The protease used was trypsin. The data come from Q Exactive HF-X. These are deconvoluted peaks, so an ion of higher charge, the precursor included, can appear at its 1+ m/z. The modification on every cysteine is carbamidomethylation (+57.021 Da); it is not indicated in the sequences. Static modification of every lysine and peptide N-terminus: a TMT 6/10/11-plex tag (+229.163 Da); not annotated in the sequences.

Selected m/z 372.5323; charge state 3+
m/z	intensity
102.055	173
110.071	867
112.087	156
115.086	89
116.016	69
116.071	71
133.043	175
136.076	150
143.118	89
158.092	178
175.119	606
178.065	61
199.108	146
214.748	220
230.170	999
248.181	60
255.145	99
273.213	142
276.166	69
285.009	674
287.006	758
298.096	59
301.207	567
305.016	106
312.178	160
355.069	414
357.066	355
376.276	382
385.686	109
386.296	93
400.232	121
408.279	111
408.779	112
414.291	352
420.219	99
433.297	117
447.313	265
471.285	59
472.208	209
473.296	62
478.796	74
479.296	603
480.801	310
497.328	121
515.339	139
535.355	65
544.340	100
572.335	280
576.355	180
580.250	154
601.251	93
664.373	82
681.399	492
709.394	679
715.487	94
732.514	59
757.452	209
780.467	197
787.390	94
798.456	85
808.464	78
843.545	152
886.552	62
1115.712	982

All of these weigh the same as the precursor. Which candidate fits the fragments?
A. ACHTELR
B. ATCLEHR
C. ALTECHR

(C)

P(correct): 99%
Peak labels: y1 175.12, y2 312.18, y3 472.21, y4 601.25, b1 301.21, b2 414.29, b3 515.34, y1-NH3 158.09, b3-H2O 497.33, a1 273.21, a2 386.30, immonium E 102.06, immonium H 110.07, immonium R-NH3 112.09, immonium C(cam) 133.04, cleaved tag 230.17